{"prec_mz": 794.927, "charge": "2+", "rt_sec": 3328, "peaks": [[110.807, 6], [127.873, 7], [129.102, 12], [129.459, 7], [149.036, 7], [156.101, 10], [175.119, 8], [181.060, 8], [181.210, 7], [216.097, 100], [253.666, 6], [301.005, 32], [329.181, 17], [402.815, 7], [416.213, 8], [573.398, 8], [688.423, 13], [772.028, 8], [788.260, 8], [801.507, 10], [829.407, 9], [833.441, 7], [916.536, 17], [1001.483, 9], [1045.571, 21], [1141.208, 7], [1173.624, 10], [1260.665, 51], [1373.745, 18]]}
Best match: SQISQEDIDK(lac)LLK (0.90)
Mods: lactylation on K10
Explained intensity: 65%
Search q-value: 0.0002
Neutral mass: 1587.839 Da
Order not fixed by the main ion series: S1-Q2, K10-K13
Annotated peaks: y1-H2O = 129.102 | b2 = 216.097 | b3 = 329.181 | b4 = 416.213 | y4 = 573.398 | y5 = 688.423 | y6 = 801.507 | y7 = 916.536 | y8 = 1045.571 | y9 = 1173.624 | y10 = 1260.665 | y11 = 1373.745

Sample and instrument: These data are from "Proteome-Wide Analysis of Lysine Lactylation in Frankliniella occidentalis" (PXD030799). Sample origin: Frankliniella sp. BIOUG14947-G11. Recorded for this sample: material: whole insect; extract: anti-lactyllysine immunoaffinity enrichment. The digest was prepared with trypsin. The fragmentation method was HCD, and the measurements were made on Q Exactive HF.